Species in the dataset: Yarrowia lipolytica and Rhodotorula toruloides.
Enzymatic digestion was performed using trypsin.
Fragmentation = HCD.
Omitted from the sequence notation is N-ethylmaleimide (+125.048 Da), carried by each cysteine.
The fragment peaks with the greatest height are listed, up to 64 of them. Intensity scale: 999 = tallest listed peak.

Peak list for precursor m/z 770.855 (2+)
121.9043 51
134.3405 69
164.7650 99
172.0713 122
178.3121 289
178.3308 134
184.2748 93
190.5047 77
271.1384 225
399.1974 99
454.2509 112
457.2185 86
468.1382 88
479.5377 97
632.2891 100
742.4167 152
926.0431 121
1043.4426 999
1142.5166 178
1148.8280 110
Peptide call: NGVQVPGQEGEACK (90%)
Mods: only the fixed ones
Elemental formula: C63H101N19O24S
Monoisotopic mass: 1539.6988 Da
Intensity explained: 49%
Backbone bonds with an ion: 4 of 13
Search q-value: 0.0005
Neutral mass: 1539.695 Da
Stretches of unproven order: N1-G2, P6-K14
Fragment matches:
121.9043 51 ?
134.3405 69 ?
164.7650 99 ?
172.0713 122 b_2
178.3121 289 ?
178.3308 134 ?
184.2748 93 ?
190.5047 77 ?
271.1384 225 b_3
399.1974 99 b_4
454.2509 112 ?
457.2185 86 ?
468.1382 88 ?
479.5377 97 ?
632.2891 100 ?
742.4167 152 ?
926.0431 121 ?
1043.4426 999 y_9
1142.5166 178 y_10
1148.8280 110 ?